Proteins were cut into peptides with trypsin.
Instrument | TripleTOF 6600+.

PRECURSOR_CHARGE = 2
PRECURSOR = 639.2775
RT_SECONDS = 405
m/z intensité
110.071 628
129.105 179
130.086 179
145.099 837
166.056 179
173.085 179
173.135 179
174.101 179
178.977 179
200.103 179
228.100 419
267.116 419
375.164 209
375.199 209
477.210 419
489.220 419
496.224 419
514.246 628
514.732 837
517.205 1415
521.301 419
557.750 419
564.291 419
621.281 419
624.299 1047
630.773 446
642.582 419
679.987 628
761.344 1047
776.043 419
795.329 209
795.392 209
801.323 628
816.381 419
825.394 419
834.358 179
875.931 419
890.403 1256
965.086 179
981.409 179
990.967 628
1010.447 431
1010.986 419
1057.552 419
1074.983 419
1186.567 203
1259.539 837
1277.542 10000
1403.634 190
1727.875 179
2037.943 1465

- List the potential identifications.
  #1 YSHEHFGMNR (99%)

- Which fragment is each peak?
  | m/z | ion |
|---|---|
| 624.299 | y5 |
| 761.344 | y6 |
| 890.403 | y7 |
| 557.750 | y9++ |
| 517.205 | b4 |
| 801.323 | b6 |
| 630.773 | precursor-NH3++ |
| 110.071 | imm(H) |

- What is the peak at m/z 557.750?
  The peak at m/z 557.750 is the ion y9++, which here means the last 9 residues (SHEHFGMNR), charge 2+.

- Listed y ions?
  y5, y6, y7 and y9.